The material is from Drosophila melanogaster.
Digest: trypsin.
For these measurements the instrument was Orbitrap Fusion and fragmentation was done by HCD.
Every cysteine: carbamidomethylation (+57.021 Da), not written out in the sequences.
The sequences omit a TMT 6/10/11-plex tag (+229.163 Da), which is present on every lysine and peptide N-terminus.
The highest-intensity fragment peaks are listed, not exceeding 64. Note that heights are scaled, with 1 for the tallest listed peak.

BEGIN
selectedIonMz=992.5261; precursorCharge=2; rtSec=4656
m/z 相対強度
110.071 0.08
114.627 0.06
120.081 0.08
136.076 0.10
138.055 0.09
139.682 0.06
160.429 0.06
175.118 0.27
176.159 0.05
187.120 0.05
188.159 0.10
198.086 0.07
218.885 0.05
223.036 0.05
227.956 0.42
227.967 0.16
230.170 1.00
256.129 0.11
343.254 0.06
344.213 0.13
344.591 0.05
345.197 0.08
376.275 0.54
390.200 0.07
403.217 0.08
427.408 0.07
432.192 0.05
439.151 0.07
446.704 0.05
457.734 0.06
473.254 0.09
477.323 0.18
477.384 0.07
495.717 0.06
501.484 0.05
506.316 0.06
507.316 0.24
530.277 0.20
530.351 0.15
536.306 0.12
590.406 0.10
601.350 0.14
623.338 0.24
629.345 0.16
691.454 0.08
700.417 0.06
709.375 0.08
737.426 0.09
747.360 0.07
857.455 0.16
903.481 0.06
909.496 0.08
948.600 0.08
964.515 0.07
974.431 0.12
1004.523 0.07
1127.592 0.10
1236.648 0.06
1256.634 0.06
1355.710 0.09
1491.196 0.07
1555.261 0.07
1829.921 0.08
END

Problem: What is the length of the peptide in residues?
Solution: Peptide length = 14 residues.

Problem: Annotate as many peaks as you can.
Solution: 376.275 [y1 +K] | 507.316 [y2 +M] | 709.375 [y4 +SD] | 909.496 [y6 +SL] | 1127.592 [y8 +FA] | 1256.634 [y9 +E] | 1355.710 [y10 +V] | 344.213 [b1 +N] | 473.254 [b2 +E] | 530.277 [b3 +G] | 629.345 [b4 +V] | 857.455 [b6 +VE] | 1004.523 [b7 +F] | 601.350 [a4] | 120.081 [immonium F] | 230.170 [tag ion]

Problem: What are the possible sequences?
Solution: NEGVVEFASLSDMK - 0.99

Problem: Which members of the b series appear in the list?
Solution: b1, b2, b3, b4, b6 and b7.

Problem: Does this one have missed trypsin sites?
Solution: None were missed.

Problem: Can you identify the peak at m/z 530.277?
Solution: m/z 530.277: b3, the first 3 residues (NEG), charge 1+.

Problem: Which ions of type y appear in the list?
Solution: y1, y2, y4, y6, y8, y9 and y10.